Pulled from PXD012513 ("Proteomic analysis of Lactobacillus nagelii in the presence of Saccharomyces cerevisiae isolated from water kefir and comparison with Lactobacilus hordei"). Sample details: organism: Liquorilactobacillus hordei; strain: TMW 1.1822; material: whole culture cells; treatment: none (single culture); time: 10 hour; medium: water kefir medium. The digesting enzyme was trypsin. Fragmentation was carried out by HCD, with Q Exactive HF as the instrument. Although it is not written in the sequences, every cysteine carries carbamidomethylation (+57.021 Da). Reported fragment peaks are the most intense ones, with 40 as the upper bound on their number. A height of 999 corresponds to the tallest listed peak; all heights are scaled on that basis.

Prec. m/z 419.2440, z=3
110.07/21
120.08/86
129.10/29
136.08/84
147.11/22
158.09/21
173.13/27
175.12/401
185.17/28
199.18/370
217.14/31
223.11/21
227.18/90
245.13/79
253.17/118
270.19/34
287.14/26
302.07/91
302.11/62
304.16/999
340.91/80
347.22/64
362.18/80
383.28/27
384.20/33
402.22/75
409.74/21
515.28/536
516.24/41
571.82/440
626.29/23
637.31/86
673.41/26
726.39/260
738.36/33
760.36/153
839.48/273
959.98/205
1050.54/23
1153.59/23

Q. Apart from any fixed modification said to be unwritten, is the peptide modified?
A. No modifications to list.

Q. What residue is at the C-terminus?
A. Arginine (R)

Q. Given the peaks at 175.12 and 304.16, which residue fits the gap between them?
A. Observed difference: 129.04. Matching residue: glutamate (E). Residue mass: 129.04.

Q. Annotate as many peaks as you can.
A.
175.12	y1
304.16	y2
516.24	y4
760.36	y6
515.28	y8++
571.82	y9++
227.18	b2
158.09	y1-NH3
287.14	y2-NH3
199.18	a2
270.19	int(LR)
383.28	int(LLR)
120.08	immonium F

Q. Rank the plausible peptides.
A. ILLRPFPDER
Estimated confidence: very strong